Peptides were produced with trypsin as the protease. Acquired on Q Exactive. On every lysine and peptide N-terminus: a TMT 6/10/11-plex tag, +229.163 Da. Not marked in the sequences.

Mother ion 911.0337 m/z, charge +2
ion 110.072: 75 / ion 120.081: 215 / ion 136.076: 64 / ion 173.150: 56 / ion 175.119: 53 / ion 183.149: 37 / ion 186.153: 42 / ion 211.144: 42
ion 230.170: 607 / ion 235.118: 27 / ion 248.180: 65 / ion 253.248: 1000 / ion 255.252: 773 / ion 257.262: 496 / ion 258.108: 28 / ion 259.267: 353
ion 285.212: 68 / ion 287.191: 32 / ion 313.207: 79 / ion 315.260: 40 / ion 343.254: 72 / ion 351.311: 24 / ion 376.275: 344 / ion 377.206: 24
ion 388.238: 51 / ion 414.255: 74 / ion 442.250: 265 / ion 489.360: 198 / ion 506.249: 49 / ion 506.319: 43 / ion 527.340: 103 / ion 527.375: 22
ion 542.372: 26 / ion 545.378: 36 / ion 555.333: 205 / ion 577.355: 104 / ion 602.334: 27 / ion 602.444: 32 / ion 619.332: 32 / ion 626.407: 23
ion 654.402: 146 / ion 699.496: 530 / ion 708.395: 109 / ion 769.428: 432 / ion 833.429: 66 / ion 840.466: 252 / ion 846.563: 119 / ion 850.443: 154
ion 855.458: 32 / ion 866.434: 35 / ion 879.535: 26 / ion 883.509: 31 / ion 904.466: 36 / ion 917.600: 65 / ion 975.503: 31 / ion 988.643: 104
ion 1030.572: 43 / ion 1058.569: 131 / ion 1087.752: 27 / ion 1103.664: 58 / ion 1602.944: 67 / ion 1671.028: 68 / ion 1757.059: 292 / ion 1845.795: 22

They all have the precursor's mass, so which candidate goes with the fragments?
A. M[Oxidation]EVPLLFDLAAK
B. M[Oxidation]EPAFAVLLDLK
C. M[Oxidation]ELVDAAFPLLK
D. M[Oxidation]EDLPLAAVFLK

M[Oxidation]ELVDAAFPLLK, labeled C.

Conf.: 99%
Ions assigned: immonium F at 120.08, tag ion at 230.17, int DAA at 258.11, y1 at 376.28, b1 at 377.21, b2-CH4SO at 442.25, y2 at 489.36, b2 at 506.25, b3-CH4SO at 555.33, y3 at 602.44, b3 at 619.33, b4-CH4SO at 654.40, y4 at 699.50, b5-CH4SO at 769.43, b5 at 833.43, b6-CH4SO at 840.47, y5 at 846.56, b6 at 904.47, y6 at 917.60, b7 at 975.50, y7 at 988.64, b8-CH4SO at 1058.57, y8 at 1103.66